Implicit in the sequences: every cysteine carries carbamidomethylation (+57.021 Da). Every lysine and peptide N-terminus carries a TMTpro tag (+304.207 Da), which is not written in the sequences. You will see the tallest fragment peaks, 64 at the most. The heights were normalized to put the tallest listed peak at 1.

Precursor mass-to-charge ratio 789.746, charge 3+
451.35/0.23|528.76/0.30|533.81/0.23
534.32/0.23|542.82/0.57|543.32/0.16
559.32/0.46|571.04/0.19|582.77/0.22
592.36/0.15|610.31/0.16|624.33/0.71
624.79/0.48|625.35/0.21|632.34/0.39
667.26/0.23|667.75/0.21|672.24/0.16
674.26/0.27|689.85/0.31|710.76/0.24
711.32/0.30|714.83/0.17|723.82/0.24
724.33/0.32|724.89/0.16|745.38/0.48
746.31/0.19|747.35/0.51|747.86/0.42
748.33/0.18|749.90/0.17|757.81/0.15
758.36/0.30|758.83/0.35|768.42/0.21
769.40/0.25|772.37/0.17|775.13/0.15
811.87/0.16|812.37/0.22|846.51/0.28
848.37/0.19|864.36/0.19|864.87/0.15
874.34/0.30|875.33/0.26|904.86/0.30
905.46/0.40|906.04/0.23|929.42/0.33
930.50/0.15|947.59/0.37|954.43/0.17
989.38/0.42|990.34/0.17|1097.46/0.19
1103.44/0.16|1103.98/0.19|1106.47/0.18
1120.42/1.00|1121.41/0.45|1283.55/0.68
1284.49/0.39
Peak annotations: y10 = 1120.42, b8^2 = 624.33, y11 = 1283.55, b7^2 = 542.82, b10^2 = 747.35, y7 or b4 = 745.38, y5 = 559.32, y10+i = 1121.41, y9 = 989.38, b3 = 632.34, y11+i = 1284.49, b6 = 947.59, b9^2 = 689.85, y8 = 874.34, b13^2 = 904.86, b5 = 846.51, y6 = 674.26, y12^2 = 710.76, b17^2 = 1097.46, b14^2 = 954.43, y9+i = 990.34, y14^2 or b11^2 = 811.87, y10-NH3 = 1103.44
Peptide matches:
1. TILLTTHYMDEADVLGDR [very strong, 99%]
Modifications: only the fixed ones; Molecular formula: C97[13C]7H168N24[15N]2O34S; Calculated monoisotopic mass: 2366.2113 Da; Explained intensity: 49%; Cleavages seen: 11 of 17; Taxon: Macaca mulatta; Residues whose order the peaks leave open: T1-L3, L4-T5, E11-A12, L15-D17

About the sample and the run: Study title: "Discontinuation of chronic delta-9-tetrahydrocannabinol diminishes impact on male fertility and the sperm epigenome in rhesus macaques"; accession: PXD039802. In terms of species, the sample is from Macaca mulatta. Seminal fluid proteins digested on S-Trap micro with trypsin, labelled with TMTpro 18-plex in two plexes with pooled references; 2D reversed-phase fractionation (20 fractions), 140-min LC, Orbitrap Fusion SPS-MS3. Recorded for this sample: run type: fraction series; material: seminal fluid; mixed conditions: pre-THC, moderate THC, heavy THC and post-discontinuation samples plus pooled reference. Digest: trypsin. MS used: Orbitrap Fusion. Fragments were measured at unit resolution, so match them within 0.5 m/z.